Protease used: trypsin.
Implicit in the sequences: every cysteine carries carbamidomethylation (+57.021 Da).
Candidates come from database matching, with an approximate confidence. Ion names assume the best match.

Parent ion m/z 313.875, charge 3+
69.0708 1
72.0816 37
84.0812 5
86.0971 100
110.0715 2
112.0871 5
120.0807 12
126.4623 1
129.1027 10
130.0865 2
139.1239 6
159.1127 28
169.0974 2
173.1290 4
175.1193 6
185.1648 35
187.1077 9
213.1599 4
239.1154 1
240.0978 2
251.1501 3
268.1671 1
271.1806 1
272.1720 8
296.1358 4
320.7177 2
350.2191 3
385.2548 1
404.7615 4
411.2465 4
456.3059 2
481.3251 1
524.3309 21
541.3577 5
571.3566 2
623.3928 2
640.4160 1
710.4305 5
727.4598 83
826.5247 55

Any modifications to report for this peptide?
None to report.

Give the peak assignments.
72.0816 immonium V, 86.0971 immonium L/I, 112.0871 immonium R-17, 159.1127 int(VS-28), 169.0974 int(VS-18), 175.1193 y1, 185.1648 a2, 187.1077 int(VS), 213.1599 b2, 271.1806 y4^2+, 272.1720 y2, 320.7177 y5^2+, 404.7615 y7-18^2+, 411.2465 y3-17, 524.3309 y4-17, 541.3577 y4, 623.3928 y5-17, 640.4160 y5, 710.4305 y6-17, 727.4598 y6, 826.5247 y7

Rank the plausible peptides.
{"LVSVIRPR": "very strong"}